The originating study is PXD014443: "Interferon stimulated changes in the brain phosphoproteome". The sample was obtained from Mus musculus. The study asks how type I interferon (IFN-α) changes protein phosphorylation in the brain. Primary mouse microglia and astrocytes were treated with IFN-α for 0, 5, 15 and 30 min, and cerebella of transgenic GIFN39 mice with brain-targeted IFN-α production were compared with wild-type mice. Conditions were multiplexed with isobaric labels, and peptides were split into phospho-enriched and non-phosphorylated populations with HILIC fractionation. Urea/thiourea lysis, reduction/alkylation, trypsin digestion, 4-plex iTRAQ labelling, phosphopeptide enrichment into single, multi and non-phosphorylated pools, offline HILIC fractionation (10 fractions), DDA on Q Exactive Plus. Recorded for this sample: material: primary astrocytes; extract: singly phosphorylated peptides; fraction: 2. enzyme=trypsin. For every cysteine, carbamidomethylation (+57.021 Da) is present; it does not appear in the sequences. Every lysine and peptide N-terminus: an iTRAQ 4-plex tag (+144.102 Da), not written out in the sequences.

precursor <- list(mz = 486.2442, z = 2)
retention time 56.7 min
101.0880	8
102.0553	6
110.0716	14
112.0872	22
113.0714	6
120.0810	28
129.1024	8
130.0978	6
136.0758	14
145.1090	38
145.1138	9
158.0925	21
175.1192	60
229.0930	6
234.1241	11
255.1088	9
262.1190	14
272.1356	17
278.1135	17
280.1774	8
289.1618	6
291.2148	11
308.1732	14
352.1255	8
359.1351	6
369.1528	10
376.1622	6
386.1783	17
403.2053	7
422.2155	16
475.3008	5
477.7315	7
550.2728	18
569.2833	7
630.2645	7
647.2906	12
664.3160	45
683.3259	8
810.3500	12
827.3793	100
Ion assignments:
291.21,y1+ +K
569.28,y3+ +T(+79.97)P
683.33,y5+ +GG
289.16,b2+ +GS
403.21,b4+ +GG
477.73,precursor-NH3++
145.11,whole tag
Sequence: GSGGT(+79.97)PK
P(correct): 0.90
Could also be: none in contention
Formula: C32[13C]6H67N10[15N]2O15P | Theoretical neutral mass: 970.4728 Da | Share of listed intensity explained: 13% | Bond coverage: 3 of 6 | Precursor neutral mass: 970.474 Da | Residues whose order the peaks leave open: G1-S2, T5-P6